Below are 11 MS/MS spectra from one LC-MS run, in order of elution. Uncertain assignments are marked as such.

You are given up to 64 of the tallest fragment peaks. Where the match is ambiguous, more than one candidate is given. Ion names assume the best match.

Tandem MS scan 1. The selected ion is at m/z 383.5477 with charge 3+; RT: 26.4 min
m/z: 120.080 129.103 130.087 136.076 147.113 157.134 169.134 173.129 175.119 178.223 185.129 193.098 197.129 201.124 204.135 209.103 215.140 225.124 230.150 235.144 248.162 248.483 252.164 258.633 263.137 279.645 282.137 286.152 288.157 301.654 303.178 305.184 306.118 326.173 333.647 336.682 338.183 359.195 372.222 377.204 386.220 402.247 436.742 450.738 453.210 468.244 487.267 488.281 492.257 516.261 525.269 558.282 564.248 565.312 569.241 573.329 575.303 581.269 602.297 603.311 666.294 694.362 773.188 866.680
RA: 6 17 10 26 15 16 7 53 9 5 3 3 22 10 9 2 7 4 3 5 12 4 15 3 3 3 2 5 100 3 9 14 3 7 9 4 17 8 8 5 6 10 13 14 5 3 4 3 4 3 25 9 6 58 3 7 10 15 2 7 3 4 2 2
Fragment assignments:
288.157: b4^2
129.103: y1-H2O
147.113: y1
450.738: b7^2
248.162: y2
130.087: y1-NH3
575.303: b4
558.282: b4-NH3
359.195: y3-H2O
326.173: int(PVE)
573.329: y5
120.080: Imm-F
386.220: b6^2
377.204: y3
336.682: b5^2
492.257: b8-H2O^2
487.267: y8-H2O^2
230.150: y2-H2O
279.645: b4-NH3^2
516.261: int(RFDP)
Peptide candidates:
- RRFDPVETK selected as M+1 (confidence 99%)
PTMs: none; Calculated mass: 1146.6146 Da; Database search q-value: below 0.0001

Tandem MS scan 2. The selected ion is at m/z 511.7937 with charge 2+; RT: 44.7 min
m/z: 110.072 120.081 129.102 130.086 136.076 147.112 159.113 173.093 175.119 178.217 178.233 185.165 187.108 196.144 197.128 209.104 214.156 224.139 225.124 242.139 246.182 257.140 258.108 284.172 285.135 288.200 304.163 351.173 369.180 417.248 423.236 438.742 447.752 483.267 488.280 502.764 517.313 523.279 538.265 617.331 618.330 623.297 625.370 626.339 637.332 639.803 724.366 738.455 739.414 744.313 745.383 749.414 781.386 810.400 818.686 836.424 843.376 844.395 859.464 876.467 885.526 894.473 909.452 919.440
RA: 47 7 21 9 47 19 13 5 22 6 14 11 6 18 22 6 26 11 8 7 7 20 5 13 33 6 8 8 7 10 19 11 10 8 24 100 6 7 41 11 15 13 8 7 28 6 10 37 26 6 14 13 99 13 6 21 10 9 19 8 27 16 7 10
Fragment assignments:
110.072: Imm-H
738.455: y6
285.135: b2
885.526: y7
739.414: b6
129.102: y1-H2O
257.140: a2
147.112: y1
284.172: y2
438.742: b7^2
130.086: y1-NH3
876.467: b7
625.370: y5
120.081: Imm-F
626.339: b5
Peptide candidates:
- HFLVELHK (confidence 99%)
PTMs: none; Calculated mass: 1021.5709 Da; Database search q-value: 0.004

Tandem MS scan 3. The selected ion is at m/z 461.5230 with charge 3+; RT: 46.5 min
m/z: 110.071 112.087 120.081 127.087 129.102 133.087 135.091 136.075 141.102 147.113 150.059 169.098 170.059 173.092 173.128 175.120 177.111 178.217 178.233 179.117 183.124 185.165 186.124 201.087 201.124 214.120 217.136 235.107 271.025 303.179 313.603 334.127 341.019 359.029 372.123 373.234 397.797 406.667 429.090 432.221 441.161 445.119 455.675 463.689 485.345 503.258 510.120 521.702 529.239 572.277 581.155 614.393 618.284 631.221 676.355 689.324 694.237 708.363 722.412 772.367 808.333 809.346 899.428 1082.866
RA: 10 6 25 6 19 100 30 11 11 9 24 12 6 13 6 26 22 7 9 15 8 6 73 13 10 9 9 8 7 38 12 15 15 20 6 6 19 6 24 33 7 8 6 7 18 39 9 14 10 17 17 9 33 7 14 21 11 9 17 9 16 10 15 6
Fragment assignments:
186.124: a2
503.258: y4
303.179: y2
432.221: y3
618.284: y5
175.120: y1
689.324: y6
581.155: b5
694.237: b6
510.120: b4
214.120: b2
112.087: Imm-R-NH3
Peptide candidates:
- NVQDAIADAEQR plus an iron(III) ion in place of three protons (+52.911 Da), site not determined (confidence 90%)

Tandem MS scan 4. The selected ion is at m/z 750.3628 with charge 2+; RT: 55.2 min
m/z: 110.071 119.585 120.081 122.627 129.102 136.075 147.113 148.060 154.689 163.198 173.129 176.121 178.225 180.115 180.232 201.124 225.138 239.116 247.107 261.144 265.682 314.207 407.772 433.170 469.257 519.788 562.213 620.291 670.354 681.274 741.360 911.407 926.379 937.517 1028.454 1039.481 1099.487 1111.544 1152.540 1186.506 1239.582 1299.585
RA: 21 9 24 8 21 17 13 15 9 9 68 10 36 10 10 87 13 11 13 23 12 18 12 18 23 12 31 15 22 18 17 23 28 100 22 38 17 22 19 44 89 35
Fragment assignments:
1239.582: b12
201.124: b2
173.129: a2
1186.506: y11
1299.585: y12
261.144: y2
1028.454: y9
110.071: Imm-H
314.207: b3
741.360: parent-H2O^2
1099.487: y10
148.060: y1
620.291: b12^2
Peptide candidates:
- TVLSANADHMAQIE (confidence 90%)
PTMs: none; Calculated mass: 1498.7086 Da; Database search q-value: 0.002

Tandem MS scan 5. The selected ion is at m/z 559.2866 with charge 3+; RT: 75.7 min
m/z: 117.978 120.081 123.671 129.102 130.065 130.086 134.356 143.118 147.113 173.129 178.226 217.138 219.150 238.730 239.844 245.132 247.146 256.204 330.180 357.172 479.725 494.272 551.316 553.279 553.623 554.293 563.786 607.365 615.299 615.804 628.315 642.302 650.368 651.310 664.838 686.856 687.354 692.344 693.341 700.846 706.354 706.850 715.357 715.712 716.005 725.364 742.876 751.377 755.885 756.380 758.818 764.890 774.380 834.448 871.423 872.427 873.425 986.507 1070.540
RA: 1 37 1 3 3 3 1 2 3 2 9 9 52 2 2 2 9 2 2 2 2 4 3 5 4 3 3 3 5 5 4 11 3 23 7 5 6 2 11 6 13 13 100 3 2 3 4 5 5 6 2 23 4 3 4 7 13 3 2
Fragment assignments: no assignments
Peptide candidates: none found

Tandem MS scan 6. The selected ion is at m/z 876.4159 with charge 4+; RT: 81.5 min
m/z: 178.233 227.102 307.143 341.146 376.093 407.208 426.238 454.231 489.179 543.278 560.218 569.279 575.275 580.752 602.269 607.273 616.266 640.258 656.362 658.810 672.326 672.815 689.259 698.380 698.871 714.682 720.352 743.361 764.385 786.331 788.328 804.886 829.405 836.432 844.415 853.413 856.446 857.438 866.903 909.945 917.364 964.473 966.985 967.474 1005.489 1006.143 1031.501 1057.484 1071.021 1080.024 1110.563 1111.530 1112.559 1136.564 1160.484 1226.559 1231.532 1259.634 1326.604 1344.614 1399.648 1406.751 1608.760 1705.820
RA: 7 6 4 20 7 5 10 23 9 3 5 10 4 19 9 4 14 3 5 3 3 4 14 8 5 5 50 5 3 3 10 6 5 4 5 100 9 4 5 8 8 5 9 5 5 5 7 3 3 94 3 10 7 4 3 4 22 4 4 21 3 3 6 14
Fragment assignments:
853.413: y15^2
1080.024: y19^2
720.352: y19^3
454.231: int(IPEN)
1231.532: b11
1344.614: b12
341.146: int(PEN)
580.752: b10^2
689.259: b6
616.266: b11^2
1705.820: y15
788.328: b7
1111.530: y9
569.279: y15^3
489.179: b4
966.985: y17^2
909.945: y16^2
917.364: b8
1031.501: y18^2
376.093: b3
1608.760: y14
227.102: int(PE)
804.886: y14^2
560.218: b5
844.415: y15-H2O^2
1005.489: y27^3
607.273: b11-H2O^2
672.815: b12^2
1226.559: y10
1326.604: b12-H2O
307.143: y2
1136.564: y20^2
1071.021: y19-H2O^2
1160.484: b10
Peptide candidates:
- SHC[+47.9847]IAEVEKDAIPENLPPLTADFAEDKDVC[+57.0215]K (confidence 85%)
PTMs: trioxidation on C3 and carbamidomethylation on C30; Calculated mass: 3501.6280 Da

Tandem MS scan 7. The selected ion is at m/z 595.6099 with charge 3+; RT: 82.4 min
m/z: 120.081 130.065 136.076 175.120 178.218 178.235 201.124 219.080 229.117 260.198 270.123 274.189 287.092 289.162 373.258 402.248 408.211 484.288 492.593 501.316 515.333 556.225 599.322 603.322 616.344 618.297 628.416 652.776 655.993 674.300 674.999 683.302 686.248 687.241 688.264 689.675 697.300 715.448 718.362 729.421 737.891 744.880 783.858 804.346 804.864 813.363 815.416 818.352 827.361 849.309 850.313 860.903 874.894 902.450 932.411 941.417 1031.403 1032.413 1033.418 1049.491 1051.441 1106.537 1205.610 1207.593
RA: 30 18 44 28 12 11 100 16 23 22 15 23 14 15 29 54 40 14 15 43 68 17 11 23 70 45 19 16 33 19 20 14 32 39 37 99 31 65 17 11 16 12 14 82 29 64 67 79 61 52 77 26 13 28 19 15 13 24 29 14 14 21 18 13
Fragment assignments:
201.124: a2
815.416: y7
408.211: y7^2
120.081: Imm-F
902.450: y8
229.117: b2
260.198: y2
1106.537: y10
718.362: y6
1207.593: y11
Peptide candidates:
- DISMMTGFSPDVEDLK (confidence 90%)
PTMs: none; Calculated mass: 1783.8008 Da; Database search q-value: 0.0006

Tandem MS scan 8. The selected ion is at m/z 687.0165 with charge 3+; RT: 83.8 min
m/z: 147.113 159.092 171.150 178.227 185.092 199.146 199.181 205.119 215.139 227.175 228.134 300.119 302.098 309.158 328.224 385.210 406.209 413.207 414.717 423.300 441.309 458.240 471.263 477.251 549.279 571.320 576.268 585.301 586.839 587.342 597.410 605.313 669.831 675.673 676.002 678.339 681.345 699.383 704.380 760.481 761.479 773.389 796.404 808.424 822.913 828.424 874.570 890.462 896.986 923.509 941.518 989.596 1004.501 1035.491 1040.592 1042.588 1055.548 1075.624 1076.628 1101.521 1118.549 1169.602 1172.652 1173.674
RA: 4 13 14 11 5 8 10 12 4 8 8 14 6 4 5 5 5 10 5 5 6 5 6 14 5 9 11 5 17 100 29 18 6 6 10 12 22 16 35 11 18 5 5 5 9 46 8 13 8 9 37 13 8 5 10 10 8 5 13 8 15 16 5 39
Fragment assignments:
828.424: b7
941.518: b8
704.380: y6
681.345: parent-NH3^3
605.313: y5
699.383: b6
1169.602: b10
1118.549: y9
477.251: y4
890.462: y7
159.092: Imm-W
678.339: b11^2
571.320: b5
923.509: b8-H2O
228.134: int(IN)
1004.501: y8
1055.548: b9
1101.521: y9-NH3
471.263: b8^2
669.831: b11-NH3^2
585.301: b10^2
458.240: b4
406.209: y3
414.717: b7^2
147.113: y1
Peptide candidates:
- SRVDLQEINNWVQAQMK (confidence 90%)
PTMs: none; Calculated mass: 2058.0317 Da; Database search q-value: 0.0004

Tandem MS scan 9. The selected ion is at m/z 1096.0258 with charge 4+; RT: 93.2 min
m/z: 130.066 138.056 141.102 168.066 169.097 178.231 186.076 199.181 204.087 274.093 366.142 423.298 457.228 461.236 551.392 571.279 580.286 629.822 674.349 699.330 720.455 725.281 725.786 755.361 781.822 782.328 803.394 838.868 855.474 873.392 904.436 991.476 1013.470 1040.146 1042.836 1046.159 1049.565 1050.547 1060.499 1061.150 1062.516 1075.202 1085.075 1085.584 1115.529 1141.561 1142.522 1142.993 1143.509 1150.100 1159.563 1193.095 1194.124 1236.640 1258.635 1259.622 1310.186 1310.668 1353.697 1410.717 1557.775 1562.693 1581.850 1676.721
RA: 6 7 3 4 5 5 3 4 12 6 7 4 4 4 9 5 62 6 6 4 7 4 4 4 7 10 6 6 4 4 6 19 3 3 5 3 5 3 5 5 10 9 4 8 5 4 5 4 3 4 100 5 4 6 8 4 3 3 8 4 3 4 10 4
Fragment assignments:
1159.563: y11
580.286: y11^2
991.476: y9
1062.516: y10
1581.850: y15
782.328: b13^2 M+1
1353.697: y25^2
1085.584: y20^2 M+1
1258.635: y12
781.822: b13^2
629.822: y12^2
1236.640: y23^2
674.349: y6
803.394: y7
904.436: y8
1142.522: y11-NH3
169.097: int(PA)
571.279: y11-H2O^2
1049.565: y19^2
1141.561: y11-H2O
1085.075: y20^2
423.298: int(PLLV)
199.181: a2
457.228: b4
725.786: b12^2 M+1
725.281: b12^2
855.474: y16^2
461.236: y4
1310.186: y24^2
141.102: int(PA-CO)
Peptide candidates:
- ILDDLSPHDQFDLISFSSEATTWKPLLVPASTENVNEAK with an iron(III) ion in place of three protons (+52.911 Da); the site is not settled (confidence 90%)

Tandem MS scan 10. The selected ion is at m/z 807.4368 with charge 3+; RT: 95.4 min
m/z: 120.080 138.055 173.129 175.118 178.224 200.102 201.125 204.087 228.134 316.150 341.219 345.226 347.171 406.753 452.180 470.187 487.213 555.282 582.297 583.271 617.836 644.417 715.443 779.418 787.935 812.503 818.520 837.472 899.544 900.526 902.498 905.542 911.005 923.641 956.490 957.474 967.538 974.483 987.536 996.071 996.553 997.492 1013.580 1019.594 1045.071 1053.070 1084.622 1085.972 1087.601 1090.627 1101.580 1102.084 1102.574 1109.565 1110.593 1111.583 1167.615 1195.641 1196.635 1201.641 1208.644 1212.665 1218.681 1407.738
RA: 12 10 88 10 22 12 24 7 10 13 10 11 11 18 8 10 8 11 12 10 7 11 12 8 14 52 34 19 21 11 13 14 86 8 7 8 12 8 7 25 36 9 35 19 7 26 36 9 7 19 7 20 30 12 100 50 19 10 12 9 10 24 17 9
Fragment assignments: no assignments
Peptide candidates: unassigned

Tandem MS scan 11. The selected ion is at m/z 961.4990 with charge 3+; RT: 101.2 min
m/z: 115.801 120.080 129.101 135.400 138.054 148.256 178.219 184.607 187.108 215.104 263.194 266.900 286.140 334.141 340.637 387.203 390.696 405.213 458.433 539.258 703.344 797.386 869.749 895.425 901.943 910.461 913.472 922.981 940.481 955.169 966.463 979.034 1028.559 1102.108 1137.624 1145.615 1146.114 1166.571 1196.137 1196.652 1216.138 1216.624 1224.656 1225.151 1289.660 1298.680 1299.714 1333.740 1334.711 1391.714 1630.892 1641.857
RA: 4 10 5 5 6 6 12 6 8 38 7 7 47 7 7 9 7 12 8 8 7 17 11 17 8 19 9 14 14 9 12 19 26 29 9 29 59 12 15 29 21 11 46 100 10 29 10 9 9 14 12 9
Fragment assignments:
1225.151: y22^2 M+1
1146.114: y20^2 M+1
286.140: b3
1224.656: y22^2
215.104: b2
1145.615: y20^2
1102.108: y19^2
1028.559: y18^2
1216.138: y22-NH3^2
979.034: y17^2
910.461: y8
797.386: y7
1196.137: y21^2
1289.660: y11
120.080: Imm-F
913.472: y16-H2O^2
955.169: parent-NH3^3
187.108: a2
334.141: int(DAF)
Peptide candidates:
- VDAFGTSFVLDVLLNHELLSSGYVER selected as M+2 (confidence 85%)
PTMs: none; Calculated mass: 2879.4705 Da; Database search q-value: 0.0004

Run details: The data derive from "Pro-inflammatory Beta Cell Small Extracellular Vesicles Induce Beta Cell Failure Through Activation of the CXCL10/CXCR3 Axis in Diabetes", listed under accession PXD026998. Sample organism: Mus musculus. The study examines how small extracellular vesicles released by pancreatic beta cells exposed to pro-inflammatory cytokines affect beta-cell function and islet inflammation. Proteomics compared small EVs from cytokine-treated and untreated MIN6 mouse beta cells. The sample: strain: MIN6; material: small extracellular vesicles from beta cells. The enzyme used for digestion was trypsin. How were the spectra acquired? On Orbitrap Fusion Lumos, using HCD.